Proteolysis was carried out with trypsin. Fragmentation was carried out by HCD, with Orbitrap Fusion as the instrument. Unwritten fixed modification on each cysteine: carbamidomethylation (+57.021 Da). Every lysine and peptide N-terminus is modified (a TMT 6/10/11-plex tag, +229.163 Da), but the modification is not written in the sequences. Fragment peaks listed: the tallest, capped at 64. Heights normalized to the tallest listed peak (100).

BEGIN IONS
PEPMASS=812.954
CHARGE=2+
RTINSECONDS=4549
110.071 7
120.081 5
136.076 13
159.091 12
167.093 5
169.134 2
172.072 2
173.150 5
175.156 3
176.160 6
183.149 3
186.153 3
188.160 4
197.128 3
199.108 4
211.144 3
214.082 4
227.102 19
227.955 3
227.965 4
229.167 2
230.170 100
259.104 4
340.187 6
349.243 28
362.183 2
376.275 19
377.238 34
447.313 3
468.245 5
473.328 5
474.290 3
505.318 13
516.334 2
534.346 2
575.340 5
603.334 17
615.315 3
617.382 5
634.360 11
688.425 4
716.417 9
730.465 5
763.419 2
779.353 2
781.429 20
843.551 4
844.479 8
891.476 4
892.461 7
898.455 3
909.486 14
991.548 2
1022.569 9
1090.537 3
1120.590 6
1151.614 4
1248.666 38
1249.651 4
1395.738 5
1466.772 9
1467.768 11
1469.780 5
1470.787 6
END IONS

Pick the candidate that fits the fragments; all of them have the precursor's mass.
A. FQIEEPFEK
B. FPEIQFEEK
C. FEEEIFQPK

Select B (FPEIQFEEK). b and y ions with a match: 6 for A, 15 for B and 5 for C.

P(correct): 99%
Explained peaks: 376.275 y1 +K, 505.318 y2 +E, 634.360 y3 +E, 781.429 y4 +F, 909.486 y5 +Q, 1022.569 y6 +I, 1151.614 y7 +E, 1248.666 y8 +P, 377.238 b1 +F, 474.290 b2 +P, 603.334 b3 +E, 716.417 b4 +I, 844.479 b5 +Q, 991.548 b6 +F, 1120.590 b7 +E, 763.419 y4-H2O, 891.476 y5-H2O, 892.461 y5-NH3, 349.243 a1, 575.340 a3, 688.425 a4, 199.108 int(PE-CO), 227.102 int(PE), 340.187 int(PEI), 468.245 int(PEIQ), 615.315 int(PEIQF), 120.081 Imm-F, 230.170 cleaved tag